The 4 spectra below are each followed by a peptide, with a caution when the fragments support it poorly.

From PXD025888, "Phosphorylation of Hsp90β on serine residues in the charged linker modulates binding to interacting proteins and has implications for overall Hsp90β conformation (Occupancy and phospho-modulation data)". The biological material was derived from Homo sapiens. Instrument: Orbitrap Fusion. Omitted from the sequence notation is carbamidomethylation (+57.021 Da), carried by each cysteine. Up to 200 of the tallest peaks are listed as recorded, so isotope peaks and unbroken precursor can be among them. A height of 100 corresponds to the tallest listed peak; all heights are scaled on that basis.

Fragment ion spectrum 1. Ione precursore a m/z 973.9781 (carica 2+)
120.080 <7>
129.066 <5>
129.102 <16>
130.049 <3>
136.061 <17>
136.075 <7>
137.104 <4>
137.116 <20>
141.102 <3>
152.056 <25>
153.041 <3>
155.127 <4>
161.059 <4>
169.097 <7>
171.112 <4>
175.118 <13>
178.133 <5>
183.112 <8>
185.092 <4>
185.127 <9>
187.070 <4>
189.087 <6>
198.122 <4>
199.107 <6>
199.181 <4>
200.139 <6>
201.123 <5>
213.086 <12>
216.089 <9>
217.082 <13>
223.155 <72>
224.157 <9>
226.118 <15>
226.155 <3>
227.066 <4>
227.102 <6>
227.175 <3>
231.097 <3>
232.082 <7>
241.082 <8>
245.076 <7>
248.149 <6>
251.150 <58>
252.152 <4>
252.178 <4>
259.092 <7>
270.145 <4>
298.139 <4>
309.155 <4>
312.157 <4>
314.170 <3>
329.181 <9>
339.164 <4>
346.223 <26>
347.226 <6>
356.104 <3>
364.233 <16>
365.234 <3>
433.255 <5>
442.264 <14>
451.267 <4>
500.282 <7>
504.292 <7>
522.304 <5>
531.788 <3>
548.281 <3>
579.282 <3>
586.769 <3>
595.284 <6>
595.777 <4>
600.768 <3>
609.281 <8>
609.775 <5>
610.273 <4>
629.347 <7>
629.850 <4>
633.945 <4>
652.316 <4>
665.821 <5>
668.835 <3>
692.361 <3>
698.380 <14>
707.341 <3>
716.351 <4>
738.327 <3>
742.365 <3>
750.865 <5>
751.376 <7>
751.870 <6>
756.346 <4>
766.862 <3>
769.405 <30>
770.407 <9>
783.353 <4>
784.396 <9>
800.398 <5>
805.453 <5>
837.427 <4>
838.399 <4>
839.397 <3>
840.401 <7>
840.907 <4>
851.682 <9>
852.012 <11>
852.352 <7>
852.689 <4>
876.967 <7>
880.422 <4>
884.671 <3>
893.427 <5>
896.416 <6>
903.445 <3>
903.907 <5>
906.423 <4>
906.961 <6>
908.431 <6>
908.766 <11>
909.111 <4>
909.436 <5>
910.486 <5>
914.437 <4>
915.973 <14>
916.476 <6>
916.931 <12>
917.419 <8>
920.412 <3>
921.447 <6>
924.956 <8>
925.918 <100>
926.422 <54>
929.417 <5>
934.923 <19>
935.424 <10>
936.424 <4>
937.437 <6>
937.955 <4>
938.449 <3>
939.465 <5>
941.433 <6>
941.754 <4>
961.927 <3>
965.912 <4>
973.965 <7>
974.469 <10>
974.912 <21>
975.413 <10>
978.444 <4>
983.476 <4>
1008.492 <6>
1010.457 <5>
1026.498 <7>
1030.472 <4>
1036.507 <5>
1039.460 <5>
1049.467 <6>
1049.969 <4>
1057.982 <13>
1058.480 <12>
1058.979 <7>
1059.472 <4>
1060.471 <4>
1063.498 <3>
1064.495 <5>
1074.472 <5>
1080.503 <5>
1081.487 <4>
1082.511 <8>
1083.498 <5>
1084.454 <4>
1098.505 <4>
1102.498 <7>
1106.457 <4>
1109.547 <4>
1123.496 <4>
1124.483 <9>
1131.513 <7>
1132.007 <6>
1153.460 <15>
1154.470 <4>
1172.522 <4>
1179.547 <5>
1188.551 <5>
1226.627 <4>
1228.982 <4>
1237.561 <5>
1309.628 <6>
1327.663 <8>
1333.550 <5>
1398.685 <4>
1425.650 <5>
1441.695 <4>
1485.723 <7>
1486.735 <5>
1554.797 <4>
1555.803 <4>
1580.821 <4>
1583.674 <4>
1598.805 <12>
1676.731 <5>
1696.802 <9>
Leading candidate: HIISATSLSTS(+79.97)PTELGSR(+10.01)
Estimated confidence: probable
Alternative assignments: HIISATSLST(+79.97)SPTELGSR(+10.01) (unlikely)
Matched intensity: 24%
Backbone bonds with an ion: 11 of 17
Interpreted peaks (best match): y1 = 185.13 | y3 = 329.18 | y4 = 442.26 | y7 = 769.41 | y10 = 1124.48 | y11 = 1237.56 | y13 = 1425.65 | y16 = 1696.80 | b2 = 251.15 | b3 = 364.23 | b4 = 451.27 | b5 = 522.30 | b16²⁺ = 838.40 | y3-NH3 = 312.16 | y10-H3PO4 = 1026.50 | y12-H3PO4 = 1226.63 | y13-H3PO4 = 1327.66 | y15-H2O²⁺ = 783.35 | b3-H2O = 346.22 | b4-H2O = 433.26 | b5-H2O = 504.29 | b8-H2O = 805.45 | a2 = 223.16 | parent²⁺ = 973.97 | a2 13C = 224.16 | b2 13C = 252.15 | b3-H2O 13C = 347.23 | b3 13C = 365.23 | y7 13C = 770.41 | parent²⁺ 13C = 974.47

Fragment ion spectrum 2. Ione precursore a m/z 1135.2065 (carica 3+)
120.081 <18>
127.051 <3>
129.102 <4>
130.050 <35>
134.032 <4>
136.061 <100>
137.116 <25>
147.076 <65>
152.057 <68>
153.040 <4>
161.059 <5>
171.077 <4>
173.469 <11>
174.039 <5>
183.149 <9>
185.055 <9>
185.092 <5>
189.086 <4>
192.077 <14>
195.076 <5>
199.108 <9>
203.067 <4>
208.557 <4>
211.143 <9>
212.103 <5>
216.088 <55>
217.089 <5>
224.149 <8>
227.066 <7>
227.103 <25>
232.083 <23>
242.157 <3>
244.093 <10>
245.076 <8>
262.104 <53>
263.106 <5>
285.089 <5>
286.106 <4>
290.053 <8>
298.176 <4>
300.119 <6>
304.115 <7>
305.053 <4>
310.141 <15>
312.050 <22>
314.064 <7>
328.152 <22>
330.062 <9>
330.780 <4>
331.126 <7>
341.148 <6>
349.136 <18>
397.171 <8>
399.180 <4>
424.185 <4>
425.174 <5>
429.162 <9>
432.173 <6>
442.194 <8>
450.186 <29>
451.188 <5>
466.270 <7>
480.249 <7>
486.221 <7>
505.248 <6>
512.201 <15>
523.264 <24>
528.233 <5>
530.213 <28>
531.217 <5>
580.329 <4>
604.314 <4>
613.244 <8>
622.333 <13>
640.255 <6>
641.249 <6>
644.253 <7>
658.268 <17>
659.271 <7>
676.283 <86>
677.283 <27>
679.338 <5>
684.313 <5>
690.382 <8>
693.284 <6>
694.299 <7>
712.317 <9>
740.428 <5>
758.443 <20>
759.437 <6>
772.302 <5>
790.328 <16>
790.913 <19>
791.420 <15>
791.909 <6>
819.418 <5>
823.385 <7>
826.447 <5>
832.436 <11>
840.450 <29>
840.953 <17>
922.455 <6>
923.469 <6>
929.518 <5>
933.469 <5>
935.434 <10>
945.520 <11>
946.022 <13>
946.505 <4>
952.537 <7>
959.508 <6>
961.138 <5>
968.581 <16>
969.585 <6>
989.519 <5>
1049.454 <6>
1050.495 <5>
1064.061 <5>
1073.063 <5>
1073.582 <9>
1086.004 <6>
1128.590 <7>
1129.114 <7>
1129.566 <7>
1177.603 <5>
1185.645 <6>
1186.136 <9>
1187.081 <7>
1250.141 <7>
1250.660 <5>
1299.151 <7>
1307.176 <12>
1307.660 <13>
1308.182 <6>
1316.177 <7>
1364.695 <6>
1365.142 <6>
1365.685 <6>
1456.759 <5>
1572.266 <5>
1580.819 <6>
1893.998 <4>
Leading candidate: K(+8.01)SPSDVK(+8.01)PLPSPDTDVPLSS(+79.97)VEIENPETSDQ
Estimated confidence: possible
Alternative assignments: K(+8.01)SPSDVK(+8.01)PLPSPDTDVPLS(+79.97)SVEIENPETSDQ (possible)
Interpreted peaks (best match): y1 = 147.08 | y2 = 262.10 | y3 = 349.14 | y4 = 450.19 | y6 = 676.28 | y7 = 790.33 | b2 = 224.15 | b5 = 523.26 | b6 = 622.33 | b7 = 758.44 | b9 = 968.58 | b15 = 1580.82 | b15²⁺ = 790.91 | b16²⁺ = 840.45 | b18²⁺ = 945.52 | b24²⁺ = 1307.66 | y1-NH3 = 130.05 | y2-H2O = 244.09 | y2-NH3 = 245.08 | y3-H2O = 331.13 | y4-H2O = 432.17 | y6-H2O = 658.27 | b5-H2O = 505.25 | b7-H2O = 740.43 | b24-NH3²⁺ = 1299.15 | internal-TS-H2O = 171.08 | internal-PL-CO = 183.15 | internal-SD-H2O = 185.06 | internal-SP = 185.09 | internal-TS = 189.09 | internal-PE-CO = 199.11 | internal-SD = 203.07 | internal-PL = 211.14 | internal-NP = 212.10 | internal-PE = 227.10 | internal-TSD-H2O = 286.11 | internal-LPS = 298.18 | internal-PSD = 300.12 | internal-TSD = 304.12 | internal-PET-H2O = 310.14 | internal-PET = 328.15 | internal-ENP = 341.15 | internal-PSPD = 397.17 | internal-PDTD = 429.16 | internal-NPET = 442.19 | internal-EIEN = 486.22 | internal-PDTDV = 528.23 | internal-PETSD = 530.21 | internal-PSPDTD = 613.24 | internal-PLSS(+79.97)VE = 693.28 | y2 13C = 263.11 | y4 13C = 451.19 | internal-PETSD 13C = 531.22 | y6-H2O 13C = 659.27 | y6 13C = 677.28 | b7 13C = 759.44 | b15²⁺ 13C = 791.42 | b15²⁺ 13C2 = 791.91 | b16²⁺ 13C = 840.95 | b18²⁺ 13C = 946.02 | b9 13C = 969.59 | b24²⁺ 13C = 1308.18

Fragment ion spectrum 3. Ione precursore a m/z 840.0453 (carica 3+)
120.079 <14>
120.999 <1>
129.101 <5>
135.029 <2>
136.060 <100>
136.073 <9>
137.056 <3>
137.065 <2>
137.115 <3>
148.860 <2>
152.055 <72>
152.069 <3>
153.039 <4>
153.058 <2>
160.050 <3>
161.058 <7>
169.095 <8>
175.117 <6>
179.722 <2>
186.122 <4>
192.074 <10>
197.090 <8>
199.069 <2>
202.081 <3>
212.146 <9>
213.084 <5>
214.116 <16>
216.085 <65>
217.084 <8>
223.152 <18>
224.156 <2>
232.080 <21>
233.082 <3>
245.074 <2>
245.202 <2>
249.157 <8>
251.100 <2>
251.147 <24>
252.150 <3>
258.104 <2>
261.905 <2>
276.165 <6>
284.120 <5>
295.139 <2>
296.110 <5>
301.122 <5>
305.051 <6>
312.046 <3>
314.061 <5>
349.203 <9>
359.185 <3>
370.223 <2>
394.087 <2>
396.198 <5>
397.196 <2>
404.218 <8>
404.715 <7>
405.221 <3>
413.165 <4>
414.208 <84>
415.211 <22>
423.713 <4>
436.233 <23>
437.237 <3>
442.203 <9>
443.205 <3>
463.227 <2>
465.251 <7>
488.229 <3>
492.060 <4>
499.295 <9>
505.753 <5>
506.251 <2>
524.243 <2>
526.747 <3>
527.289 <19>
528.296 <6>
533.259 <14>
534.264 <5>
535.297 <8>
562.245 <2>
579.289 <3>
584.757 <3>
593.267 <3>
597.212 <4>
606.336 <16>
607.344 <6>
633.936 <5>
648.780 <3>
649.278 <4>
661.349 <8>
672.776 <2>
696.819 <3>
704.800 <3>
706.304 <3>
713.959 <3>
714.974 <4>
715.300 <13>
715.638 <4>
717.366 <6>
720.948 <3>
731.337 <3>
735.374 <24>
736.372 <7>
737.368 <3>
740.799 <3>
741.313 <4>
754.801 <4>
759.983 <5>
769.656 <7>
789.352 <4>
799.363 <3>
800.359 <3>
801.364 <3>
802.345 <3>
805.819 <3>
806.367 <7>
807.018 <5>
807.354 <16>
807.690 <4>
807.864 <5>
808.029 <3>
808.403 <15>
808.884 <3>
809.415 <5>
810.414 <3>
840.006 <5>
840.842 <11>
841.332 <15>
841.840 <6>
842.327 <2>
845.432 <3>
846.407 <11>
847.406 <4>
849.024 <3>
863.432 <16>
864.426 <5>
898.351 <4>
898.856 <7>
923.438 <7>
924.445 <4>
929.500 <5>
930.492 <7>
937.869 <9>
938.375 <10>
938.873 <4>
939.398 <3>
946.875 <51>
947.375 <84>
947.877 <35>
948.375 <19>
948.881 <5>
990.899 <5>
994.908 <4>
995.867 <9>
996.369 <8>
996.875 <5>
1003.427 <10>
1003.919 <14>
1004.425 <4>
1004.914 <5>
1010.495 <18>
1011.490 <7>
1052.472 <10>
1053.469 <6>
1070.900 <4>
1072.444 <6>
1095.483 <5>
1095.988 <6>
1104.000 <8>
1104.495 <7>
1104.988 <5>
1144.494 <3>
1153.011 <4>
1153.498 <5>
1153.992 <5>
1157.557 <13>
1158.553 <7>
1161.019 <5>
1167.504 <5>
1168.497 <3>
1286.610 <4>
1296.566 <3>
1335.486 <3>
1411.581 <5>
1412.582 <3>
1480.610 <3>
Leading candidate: VNSNGK(+8.01)ESPGSS(+79.97)EFFQEAVSHGK(+8.01)
Estimated confidence: possible
Alternative assignments: VNSNGK(+8.01)ES(+79.97)PGSSEFFQEAVSHGK(+8.01) (unlikely); VNSNGK(+8.01)ESPGS(+79.97)SEFFQEAVSHGK(+8.01) (unlikely)
Interpreted peaks (best match): y2 = 212.15 | y3 = 349.20 | y4 = 436.23 | y5 = 535.30 | y6 = 606.34 | y7 = 735.37 | y8 = 863.43 | y9 = 1010.50 | y9²⁺ = 505.75 | y10 = 1157.56 | y10²⁺ = 579.29 | y11 = 1286.61 | y19²⁺ = 1052.47 | y22³⁺ = 807.02 | b2 = 214.12 | b14²⁺ = 754.80 | y1-H2O = 137.12 | y7-H2O = 717.37 | y7-H2O²⁺ = 359.19 | y8-H2O = 845.43 | y8-NH3 = 846.41 | y8-NH3²⁺ = 423.71 | y17-H2O²⁺ = 946.88 | y17-NH3²⁺ = 947.38 | y21-H3PO4²⁺ = 1104.00 | y21-NH3²⁺ = 1144.49 | y22-H3PO4²⁺ = 1161.02 | b2-NH3 = 197.09 | b3-NH3 = 284.12 | b8-H2O = 806.37 | b11-H2O²⁺ = 524.24 | a2 = 186.12 | immonium F = 120.08 | y4 13C = 437.24 | y9²⁺ 13C = 506.25 | y6 13C = 607.34 | y7 13C = 736.37 | y7 13C2 = 737.37 | y8-NH3 13C = 847.41 | y8 13C = 864.43 | y17-NH3²⁺ 13C = 947.88 | y17-NH3²⁺ 13C2 = 948.38 | y17-NH3²⁺ 13C3 = 948.88 | y9 13C = 1011.49 | y21-H3PO4²⁺ 13C = 1104.50 | y21-H3PO4²⁺ 13C2 = 1104.99 | y10 13C = 1158.55

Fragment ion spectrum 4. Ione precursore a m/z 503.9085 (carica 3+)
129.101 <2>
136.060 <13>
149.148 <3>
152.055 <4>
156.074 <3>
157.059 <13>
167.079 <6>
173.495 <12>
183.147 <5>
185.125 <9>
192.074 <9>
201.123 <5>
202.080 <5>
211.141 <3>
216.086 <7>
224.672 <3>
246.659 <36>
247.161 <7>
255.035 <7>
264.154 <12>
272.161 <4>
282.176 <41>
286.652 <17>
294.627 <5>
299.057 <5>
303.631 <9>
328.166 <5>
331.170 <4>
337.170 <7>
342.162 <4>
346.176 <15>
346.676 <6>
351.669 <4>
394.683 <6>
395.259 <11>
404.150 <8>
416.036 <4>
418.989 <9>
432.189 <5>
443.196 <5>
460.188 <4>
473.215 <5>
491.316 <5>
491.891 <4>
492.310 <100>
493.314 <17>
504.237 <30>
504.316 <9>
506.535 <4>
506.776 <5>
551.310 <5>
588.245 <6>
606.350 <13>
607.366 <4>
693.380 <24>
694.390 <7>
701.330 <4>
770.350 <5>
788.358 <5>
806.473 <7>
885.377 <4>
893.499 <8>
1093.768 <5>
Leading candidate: SS(+79.97)PQHSLSNPLPR(+10.01)
Estimated confidence: likely
Alternative assignments: S(+79.97)SPQHSLSNPLPR(+10.01) (unlikely)
Interpreted peaks (best match): y1 = 185.13 | y2 = 282.18 | y3 = 395.26 | y4 = 492.31 | y4²⁺ = 246.66 | y5 = 606.35 | y6 = 693.38 | y7 = 806.47 | y8 = 893.50 | b2 = 255.04 | y9-H2O²⁺ = 506.78 | b2-H3PO4 = 157.06 | b6-H3PO4²⁺ = 303.63 | internal-PL-CO = 183.15 | internal-SL = 201.12 | internal-SN = 202.08 | internal-PL = 211.14 | y4²⁺ 13C = 247.16 | y4 13C = 493.31 | y6 13C = 694.39